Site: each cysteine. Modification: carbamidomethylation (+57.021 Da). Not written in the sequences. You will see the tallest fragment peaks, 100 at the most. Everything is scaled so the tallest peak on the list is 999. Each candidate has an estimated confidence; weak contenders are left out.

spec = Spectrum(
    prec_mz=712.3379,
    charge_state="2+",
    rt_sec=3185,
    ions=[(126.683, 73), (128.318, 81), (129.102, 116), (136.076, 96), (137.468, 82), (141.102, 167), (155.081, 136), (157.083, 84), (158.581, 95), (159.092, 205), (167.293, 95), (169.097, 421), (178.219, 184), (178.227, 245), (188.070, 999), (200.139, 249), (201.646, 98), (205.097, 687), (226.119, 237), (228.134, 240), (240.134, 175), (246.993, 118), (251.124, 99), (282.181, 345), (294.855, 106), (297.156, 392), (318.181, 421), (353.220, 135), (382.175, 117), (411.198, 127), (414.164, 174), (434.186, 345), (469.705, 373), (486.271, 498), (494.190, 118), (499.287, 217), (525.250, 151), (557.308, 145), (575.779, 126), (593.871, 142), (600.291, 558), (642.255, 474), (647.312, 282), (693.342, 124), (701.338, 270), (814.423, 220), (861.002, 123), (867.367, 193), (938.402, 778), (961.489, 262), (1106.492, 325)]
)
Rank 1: NPSDPMPQAPALW
Assignment confidence: almost certain, 99%
Runners-up: n/a
PTMs: none | Elemental formula: C64H94N16O19S | Precursor error: +0.7 ppm | Backbone bonds with an ion: 6 of 12 | Measured neutral mass: 1422.661 Da | Cleavage: one end was not made by the enzyme | Residues the ladder does not order: N1-D4, P5-M6, P7-Q8, P10-A11
Ions assigned: 205.097 = y1+ +W, 318.181 = y2+ +L, 486.271 = y4+ +PA, 557.308 = y5+ +A, 414.164 = b4+, 642.255 = b6+ +PM, 867.367 = b8+ +PQ, 938.402 = b9+ +A, 1106.492 = b11+ +PA, 494.190 = b5-NH3+, 240.134 = int. APA, 282.181 = int. PAL, 297.156 = int. PQA, 353.220 = int. APAL, 525.250 = int. PMPQA, 159.092 = imm. W

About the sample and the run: This one is from Homo sapiens. The protease here was trypsin. Mass spectrometer: Orbitrap Fusion Lumos. Fragmentation method: HCD.